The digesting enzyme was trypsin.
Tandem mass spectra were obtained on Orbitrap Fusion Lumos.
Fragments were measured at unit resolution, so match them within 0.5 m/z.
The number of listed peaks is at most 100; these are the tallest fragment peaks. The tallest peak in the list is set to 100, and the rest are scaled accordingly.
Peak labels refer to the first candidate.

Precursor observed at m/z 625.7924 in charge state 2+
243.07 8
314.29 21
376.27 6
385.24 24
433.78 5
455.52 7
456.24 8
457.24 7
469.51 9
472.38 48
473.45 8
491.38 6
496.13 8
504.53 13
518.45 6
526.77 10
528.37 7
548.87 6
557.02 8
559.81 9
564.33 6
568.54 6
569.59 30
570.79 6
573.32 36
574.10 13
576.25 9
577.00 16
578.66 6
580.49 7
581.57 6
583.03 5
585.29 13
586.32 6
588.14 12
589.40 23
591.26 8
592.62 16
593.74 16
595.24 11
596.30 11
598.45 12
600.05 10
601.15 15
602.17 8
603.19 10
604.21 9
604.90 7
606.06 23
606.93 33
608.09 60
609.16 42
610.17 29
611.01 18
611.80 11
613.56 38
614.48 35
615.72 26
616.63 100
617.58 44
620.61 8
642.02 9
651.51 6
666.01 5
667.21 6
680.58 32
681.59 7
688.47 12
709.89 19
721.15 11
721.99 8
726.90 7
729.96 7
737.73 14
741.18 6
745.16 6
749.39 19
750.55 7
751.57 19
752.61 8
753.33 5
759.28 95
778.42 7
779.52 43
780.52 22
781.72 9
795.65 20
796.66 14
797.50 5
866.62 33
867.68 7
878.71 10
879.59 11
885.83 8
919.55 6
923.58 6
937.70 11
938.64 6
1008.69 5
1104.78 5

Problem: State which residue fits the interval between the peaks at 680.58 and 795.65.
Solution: The distance between the peaks is 115.07, which fits the residue mass of aspartate (D), 115.03.

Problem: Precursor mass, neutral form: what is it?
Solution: (m/z − 1.00728) × 2 = 1249.570 Da.

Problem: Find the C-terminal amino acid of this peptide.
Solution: That is lysine (K).

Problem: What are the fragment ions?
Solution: 472.38 = y4, 680.58 = y6, 795.65 = y7, 866.62 = y8, 937.70 = y9, 469.51 = y9^2, 1008.69 = y10, 569.59 = y11^2, 314.29 = b3, 385.24 = b4, 456.24 = b5, 779.52 = b8, 1104.78 = b11, 778.42 = y7-NH3, 919.55 = y9-H2O, 616.63 = precursor-H2O^2, 473.45 = y4 M+1, 681.59 = y6 M+1, 780.52 = b8 M+1, 867.68 = y8 M+1, 938.64 = y9 M+1

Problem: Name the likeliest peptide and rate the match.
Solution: (ac)-AEAAADAHPNNK
Probability correct: 0.99

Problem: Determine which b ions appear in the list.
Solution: b3, b4, b5, b8 and b11.

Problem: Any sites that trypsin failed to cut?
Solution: No.

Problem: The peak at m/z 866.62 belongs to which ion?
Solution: m/z 866.62 = y8; the last 8 residues (ADAHPNNK), charge 1+.

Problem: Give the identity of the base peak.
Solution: m/z 616.63 is assigned as precursor-H2O^2, that is, the whole peptide after loss of water.